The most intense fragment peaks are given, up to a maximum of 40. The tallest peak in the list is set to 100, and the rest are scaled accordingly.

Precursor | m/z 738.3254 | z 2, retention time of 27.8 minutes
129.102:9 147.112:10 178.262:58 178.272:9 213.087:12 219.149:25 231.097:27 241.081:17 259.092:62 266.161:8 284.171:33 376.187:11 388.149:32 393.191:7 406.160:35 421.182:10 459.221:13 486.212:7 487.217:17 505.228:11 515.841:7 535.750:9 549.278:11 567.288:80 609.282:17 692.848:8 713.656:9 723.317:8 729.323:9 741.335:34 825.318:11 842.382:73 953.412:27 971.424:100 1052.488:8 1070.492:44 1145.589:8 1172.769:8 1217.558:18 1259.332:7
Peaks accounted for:
mz,ion
147.112,y1+
284.171,y2+
567.288,y5+
741.335,y6+
842.382,y7+
971.424,y8+
486.212,y8++
1070.492,y9+
535.750,y9++
1217.558,y10+
609.282,y10++
259.092,b2+
406.160,b3+
505.228,b4+
129.102,y1-H2O+
266.161,y2-H2O+
549.278,y5-H2O+
723.317,y6-H2O+
953.412,y8-H2O+
1052.488,y9-H2O+
241.081,b2-H2O+
388.149,b3-H2O+
487.217,b4-H2O+
231.097,a2+
729.323,parent-H2O++
376.187,internal-EFV
421.182,internal-PGEH
Call: EEFVETC(pam)PGEHK
Estimated probability: 90%
Close rivals: none
Chemical formula: C63H94N16O23S
Calculated mass: 1474.6398 Da
Mass error: -2.4 ppm
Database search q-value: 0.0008
Source protein: Microtubule-associated protein (MAP2, A0A8I5R684)
Position in protein: 1349-1360
Precursor neutral mass: 1474.636 Da

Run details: Sample details: organism: Papio (baboon). Proteolysis was carried out with trypsin. The peptide ions were fragmented by HCD; the mass spectrometer was Orbitrap Fusion Lumos.